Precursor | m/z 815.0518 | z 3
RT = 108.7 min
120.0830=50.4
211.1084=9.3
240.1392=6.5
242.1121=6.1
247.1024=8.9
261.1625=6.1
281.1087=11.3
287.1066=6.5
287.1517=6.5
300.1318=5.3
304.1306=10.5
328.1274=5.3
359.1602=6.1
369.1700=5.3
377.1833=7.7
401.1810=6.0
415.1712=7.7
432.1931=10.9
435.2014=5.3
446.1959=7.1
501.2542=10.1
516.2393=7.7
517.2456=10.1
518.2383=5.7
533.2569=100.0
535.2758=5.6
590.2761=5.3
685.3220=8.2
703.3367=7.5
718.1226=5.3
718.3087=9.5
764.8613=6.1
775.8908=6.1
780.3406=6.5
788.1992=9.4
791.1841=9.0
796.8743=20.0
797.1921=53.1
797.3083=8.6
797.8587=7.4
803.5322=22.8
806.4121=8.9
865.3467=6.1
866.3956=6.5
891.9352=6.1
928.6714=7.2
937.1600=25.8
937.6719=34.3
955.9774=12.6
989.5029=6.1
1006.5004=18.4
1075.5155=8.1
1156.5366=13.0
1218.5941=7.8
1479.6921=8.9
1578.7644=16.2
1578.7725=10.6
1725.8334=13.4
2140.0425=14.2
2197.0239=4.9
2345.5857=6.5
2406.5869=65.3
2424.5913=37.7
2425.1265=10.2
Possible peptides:
1. SGPYGQIFRPDNFVFGQTGAGNN, 99%
PTMs: none
Chemical formula: C109H155N31O34
Theoretical neutral mass: 2442.1353 Da
Precursor error: -0.7 ppm
Intensity explained: 24%
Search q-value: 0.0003
Precursor neutral mass: 2442.134 Da
Specificity: one end was not made by the enzyme
Stretches of unproven order: S1-P3, Y4-I7, F8-R9, P10-D11, N12-F13, T18-A20
Fragment ions:
120.0830=50.4 F immonium
211.1084=9.3 unassigned
240.1392=6.5 unassigned
242.1121=6.1 b3
247.1024=8.9 y2
261.1625=6.1 unassigned
281.1087=11.3 unassigned
287.1066=6.5 unassigned
287.1517=6.5 unassigned
300.1318=5.3 internal GAGN
304.1306=10.5 y3
328.1274=5.3 unassigned
359.1602=6.1 unassigned
369.1700=5.3 unassigned
377.1833=7.7 unassigned
401.1810=6.0 unassigned
415.1712=7.7 unassigned
432.1931=10.9 unassigned
435.2014=5.3 unassigned
446.1959=7.1 unassigned
501.2542=10.1 unassigned
516.2393=7.7 unassigned
517.2456=10.1 unassigned
518.2383=5.7 unassigned
533.2569=100.0 unassigned
535.2758=5.6 unassigned
590.2761=5.3 unassigned
685.3220=8.2 b7-H2O
703.3367=7.5 b7
718.1226=5.3 unassigned
718.3087=9.5 y8
764.8613=6.1 unassigned
775.8908=6.1 unassigned
780.3406=6.5 unassigned
788.1992=9.4 unassigned
791.1841=9.0 unassigned
796.8743=20.0 unassigned
797.1921=53.1 unassigned
797.3083=8.6 unassigned
797.8587=7.4 unassigned
803.5322=22.8 unassigned
806.4121=8.9 unassigned
865.3467=6.1 unassigned
866.3956=6.5 unassigned
891.9352=6.1 b16++
928.6714=7.2 unassigned
937.1600=25.8 unassigned
937.6719=34.3 unassigned
955.9774=12.6 b17++
989.5029=6.1 b9-NH3
1006.5004=18.4 b9
1075.5155=8.1 unassigned
1156.5366=13.0 unassigned
1218.5941=7.8 b11
1479.6921=8.9 b13
1578.7644=16.2 unassigned
1578.7725=10.6 b14
1725.8334=13.4 b15
2140.0425=14.2 b20
2197.0239=4.9 b21
2345.5857=6.5 unassigned
2406.5869=65.3 unassigned
2424.5913=37.7 unassigned
2425.1265=10.2 unassigned

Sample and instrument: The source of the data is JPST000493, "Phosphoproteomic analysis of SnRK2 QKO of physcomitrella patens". Conditions of this sample: organism: Physcomitrella patens. Digestion enzyme: trypsin. The data come from TripleTOF 5600.